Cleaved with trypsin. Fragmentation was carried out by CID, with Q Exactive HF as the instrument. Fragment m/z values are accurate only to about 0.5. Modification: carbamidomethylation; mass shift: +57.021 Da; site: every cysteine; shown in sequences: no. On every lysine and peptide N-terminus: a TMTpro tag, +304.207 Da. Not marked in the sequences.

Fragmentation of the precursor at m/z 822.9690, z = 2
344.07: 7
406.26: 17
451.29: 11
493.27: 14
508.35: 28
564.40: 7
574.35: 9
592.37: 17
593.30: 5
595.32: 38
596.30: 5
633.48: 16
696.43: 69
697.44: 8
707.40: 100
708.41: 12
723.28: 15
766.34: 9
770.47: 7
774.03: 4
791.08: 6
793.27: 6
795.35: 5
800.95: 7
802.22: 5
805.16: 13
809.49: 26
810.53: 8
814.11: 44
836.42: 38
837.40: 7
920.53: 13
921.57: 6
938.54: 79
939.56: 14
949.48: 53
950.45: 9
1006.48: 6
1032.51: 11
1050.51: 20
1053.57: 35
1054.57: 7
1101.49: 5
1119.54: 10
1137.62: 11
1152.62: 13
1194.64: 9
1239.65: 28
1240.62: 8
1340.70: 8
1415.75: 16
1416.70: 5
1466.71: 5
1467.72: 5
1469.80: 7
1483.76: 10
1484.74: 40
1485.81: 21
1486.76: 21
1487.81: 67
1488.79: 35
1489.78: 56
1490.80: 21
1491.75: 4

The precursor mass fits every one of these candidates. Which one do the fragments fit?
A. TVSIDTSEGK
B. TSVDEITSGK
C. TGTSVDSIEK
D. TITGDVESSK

Answer: B, TSVDEITSGK. Number of matched b and y ions: 9 for A, 18 for B, 5 for C and 4 for D.

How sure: 0.99
Peak identities: 707.40: b4, 938.54: y6, 696.43: y4, 949.48: b6, 814.11: prec-H2O++, 595.32: y3, 836.42: b5, 1053.57: y7, 508.35: y2, 1239.65: y9, 809.49: y5, 1050.51: b7, 406.26: b1, 592.37: b3, 939.56: y6 M+1, 493.27: b2, 920.53: y6-H2O, 1152.62: y8, 708.41: b4 M+1, 1032.51: b7-H2O, 1137.62: b8, 451.29: y1, 1119.54: b8-H2O, 950.45: b6 M+1, 1194.64: b9, 574.35: b3-H2O, 810.53: y5 M+1, 697.44: y4 M+1, 1240.62: y9 M+1, 1054.57: y7 M+1, 564.40: a3, 837.40: b5 M+1, 596.30: y3 M+1, 593.30: b3 M+1